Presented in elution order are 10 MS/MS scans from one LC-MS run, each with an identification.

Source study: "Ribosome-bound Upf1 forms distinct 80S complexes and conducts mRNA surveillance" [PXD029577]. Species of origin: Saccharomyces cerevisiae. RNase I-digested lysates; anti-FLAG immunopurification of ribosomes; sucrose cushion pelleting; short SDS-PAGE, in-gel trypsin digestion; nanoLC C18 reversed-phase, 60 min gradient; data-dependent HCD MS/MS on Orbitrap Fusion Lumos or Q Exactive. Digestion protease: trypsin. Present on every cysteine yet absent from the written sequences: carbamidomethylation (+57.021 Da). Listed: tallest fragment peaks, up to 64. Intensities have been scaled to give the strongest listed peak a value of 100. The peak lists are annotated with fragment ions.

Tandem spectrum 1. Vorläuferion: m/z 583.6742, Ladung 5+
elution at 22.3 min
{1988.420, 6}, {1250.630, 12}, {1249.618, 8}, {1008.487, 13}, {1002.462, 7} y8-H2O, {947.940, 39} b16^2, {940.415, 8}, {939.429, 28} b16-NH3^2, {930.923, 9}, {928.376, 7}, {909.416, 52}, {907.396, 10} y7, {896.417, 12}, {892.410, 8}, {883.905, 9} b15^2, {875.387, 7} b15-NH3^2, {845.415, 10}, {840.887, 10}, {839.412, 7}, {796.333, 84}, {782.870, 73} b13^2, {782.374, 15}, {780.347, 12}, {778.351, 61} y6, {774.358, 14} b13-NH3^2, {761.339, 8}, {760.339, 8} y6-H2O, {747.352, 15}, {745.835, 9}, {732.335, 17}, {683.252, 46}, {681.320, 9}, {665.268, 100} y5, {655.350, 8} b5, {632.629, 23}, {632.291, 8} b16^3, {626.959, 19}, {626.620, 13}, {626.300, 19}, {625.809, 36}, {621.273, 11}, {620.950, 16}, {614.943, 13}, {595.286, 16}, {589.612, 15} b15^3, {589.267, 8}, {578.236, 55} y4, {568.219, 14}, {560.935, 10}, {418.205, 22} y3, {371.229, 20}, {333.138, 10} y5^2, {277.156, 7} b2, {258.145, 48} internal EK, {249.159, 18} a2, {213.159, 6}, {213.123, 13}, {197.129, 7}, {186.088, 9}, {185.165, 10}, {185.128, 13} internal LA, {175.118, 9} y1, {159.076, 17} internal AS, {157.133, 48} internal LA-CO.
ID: IYQHLASHNEKDQDSQIELSCNER, probability 90%

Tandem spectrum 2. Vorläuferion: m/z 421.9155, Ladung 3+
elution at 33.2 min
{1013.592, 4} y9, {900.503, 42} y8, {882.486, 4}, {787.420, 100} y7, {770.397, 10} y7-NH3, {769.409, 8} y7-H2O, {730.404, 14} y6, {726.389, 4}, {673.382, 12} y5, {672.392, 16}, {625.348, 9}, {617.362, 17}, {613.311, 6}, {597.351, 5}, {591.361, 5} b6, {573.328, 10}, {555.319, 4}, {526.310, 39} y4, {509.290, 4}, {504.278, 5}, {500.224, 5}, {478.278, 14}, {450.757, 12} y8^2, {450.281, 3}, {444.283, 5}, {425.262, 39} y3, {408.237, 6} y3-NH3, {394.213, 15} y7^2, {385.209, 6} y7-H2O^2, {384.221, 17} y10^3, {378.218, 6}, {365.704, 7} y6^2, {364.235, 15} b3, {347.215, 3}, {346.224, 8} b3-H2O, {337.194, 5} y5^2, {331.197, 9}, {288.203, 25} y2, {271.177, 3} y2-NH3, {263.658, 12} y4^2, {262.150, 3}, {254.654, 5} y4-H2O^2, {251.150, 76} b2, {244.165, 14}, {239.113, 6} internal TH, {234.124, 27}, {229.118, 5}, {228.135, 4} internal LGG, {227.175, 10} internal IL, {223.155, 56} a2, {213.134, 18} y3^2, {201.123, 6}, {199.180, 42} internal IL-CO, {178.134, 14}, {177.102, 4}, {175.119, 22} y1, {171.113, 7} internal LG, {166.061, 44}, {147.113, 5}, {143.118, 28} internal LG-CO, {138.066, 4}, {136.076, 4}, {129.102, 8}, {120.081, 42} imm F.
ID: IHILGGFTHIR, probability 99%

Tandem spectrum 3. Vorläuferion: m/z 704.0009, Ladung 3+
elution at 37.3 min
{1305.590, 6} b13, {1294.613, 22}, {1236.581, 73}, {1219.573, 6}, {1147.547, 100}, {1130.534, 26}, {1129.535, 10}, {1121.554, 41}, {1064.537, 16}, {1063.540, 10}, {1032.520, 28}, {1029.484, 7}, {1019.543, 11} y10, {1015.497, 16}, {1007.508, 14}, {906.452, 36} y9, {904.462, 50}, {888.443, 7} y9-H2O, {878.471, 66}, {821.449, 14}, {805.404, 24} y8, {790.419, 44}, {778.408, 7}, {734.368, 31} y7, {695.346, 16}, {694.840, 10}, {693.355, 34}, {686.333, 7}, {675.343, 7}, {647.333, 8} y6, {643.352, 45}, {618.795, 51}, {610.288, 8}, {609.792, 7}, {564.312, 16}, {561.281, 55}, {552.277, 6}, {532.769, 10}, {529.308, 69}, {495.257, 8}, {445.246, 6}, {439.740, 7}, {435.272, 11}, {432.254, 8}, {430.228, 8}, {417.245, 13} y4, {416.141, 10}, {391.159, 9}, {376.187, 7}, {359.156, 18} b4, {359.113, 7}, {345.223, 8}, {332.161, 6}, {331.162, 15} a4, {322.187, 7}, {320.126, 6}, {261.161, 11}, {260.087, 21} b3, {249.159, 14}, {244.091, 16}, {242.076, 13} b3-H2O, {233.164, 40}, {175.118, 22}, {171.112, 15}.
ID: GSDVVFGDQDALTASTENGVK, probability 90%

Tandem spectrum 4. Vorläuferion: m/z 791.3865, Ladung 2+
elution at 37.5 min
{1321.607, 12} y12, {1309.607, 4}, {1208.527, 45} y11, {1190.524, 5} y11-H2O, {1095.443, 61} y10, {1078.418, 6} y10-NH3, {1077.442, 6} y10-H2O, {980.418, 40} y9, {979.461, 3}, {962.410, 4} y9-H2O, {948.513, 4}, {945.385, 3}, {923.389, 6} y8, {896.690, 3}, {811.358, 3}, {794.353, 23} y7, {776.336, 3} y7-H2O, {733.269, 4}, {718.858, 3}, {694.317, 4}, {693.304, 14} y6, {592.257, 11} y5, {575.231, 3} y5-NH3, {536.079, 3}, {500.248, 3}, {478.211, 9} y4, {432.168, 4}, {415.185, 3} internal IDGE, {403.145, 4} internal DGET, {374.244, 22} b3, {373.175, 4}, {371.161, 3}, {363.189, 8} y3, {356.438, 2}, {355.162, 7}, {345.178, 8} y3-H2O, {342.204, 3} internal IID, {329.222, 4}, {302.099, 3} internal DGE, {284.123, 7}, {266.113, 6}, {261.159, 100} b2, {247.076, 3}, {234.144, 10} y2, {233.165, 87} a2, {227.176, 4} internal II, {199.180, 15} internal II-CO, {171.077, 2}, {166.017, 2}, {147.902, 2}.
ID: LFIIDGETTNDESK, probability 99%

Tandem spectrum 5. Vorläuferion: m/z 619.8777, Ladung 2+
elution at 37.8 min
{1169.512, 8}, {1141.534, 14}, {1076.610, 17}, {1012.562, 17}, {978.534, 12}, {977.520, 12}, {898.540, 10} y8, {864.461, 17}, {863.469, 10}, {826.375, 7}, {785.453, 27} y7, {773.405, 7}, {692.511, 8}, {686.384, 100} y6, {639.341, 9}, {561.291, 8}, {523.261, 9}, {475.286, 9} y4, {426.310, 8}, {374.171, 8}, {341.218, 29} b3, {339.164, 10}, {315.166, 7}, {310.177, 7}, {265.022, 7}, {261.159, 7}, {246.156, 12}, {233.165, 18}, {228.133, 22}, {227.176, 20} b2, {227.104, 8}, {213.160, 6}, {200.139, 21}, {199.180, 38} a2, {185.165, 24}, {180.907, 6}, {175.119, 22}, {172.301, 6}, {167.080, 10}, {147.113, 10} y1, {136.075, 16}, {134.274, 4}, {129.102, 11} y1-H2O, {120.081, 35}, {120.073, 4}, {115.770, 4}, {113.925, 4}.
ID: LLNIVPNSQLK, probability 99%

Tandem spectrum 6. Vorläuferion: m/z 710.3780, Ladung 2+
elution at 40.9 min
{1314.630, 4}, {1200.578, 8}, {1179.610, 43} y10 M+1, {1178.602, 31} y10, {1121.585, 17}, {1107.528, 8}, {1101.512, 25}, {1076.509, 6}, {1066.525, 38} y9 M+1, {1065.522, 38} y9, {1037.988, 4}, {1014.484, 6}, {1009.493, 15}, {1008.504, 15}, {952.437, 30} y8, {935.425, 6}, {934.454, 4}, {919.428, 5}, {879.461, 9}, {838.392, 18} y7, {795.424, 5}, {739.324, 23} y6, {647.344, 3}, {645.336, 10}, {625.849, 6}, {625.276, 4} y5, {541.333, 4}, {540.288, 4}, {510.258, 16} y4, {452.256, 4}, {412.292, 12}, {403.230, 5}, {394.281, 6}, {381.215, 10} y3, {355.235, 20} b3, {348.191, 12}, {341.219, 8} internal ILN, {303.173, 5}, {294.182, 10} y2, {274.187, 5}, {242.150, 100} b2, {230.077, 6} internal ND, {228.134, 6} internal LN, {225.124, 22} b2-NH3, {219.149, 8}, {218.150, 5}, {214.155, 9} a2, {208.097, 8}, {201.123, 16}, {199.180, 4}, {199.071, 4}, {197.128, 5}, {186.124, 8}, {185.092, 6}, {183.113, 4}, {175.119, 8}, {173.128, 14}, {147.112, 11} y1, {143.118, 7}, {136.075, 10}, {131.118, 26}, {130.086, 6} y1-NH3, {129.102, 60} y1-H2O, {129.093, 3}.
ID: LQILNVNDESFK, probability 99%

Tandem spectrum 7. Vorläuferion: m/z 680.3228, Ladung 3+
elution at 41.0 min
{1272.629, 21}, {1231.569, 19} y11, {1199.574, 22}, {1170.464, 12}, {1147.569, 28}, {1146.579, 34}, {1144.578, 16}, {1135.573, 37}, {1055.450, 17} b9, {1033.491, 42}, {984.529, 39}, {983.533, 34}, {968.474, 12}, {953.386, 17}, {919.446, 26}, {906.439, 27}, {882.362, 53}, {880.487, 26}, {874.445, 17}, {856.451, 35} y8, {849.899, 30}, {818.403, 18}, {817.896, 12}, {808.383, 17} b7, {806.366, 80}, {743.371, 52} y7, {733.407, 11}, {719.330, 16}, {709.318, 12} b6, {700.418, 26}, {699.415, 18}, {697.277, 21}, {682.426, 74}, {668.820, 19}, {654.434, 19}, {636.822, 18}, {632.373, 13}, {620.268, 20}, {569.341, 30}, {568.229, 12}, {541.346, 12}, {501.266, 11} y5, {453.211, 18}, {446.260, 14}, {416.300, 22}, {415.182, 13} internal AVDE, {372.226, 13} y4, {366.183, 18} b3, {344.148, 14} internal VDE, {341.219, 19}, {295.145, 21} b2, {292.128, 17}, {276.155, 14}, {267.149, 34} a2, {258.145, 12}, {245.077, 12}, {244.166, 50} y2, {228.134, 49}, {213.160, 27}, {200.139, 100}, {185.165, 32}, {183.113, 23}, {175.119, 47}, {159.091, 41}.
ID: FFAVDEVSCQINQEGAPK, probability 99%

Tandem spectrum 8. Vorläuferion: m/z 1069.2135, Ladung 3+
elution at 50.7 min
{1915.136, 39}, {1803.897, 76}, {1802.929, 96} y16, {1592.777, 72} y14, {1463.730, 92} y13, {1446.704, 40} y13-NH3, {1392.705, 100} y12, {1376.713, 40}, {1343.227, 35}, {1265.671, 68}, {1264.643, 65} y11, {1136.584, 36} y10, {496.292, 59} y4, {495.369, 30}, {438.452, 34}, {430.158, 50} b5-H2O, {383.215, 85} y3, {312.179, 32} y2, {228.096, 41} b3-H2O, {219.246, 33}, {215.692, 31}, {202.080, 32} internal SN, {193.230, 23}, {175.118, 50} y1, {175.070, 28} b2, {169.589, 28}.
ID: SSASDLSLSNILTNPLEAQQNNNANLLAHR, probability 90%

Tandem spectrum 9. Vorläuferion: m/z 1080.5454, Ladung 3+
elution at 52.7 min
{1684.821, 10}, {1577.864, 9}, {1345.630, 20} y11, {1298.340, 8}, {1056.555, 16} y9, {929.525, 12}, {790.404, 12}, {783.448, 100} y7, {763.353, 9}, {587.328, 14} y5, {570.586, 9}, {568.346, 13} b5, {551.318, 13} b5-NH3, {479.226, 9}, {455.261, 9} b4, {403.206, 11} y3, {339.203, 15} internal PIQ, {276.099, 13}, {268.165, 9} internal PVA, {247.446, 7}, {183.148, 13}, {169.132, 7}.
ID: LLNNLIENGFTEPTPIQCECIPVALNNR, probability 90%

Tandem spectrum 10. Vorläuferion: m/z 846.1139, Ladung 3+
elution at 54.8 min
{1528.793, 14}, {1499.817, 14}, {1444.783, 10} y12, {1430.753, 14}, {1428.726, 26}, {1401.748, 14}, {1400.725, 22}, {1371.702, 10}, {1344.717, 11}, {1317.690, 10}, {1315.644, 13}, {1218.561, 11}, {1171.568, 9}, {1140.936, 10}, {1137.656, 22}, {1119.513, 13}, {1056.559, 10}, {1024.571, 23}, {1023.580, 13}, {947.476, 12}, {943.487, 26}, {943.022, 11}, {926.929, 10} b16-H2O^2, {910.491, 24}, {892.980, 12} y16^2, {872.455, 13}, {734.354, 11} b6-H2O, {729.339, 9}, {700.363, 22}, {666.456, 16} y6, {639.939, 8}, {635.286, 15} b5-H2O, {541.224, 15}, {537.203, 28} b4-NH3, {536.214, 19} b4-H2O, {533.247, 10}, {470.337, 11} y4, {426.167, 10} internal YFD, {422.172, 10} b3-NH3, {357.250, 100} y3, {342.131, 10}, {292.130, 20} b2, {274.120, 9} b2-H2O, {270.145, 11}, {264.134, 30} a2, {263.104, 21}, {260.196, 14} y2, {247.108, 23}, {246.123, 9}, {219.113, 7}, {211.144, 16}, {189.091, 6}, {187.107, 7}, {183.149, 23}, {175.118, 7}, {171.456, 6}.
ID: QYFDVVGPSVFSCLRDPVIPIK, probability 90%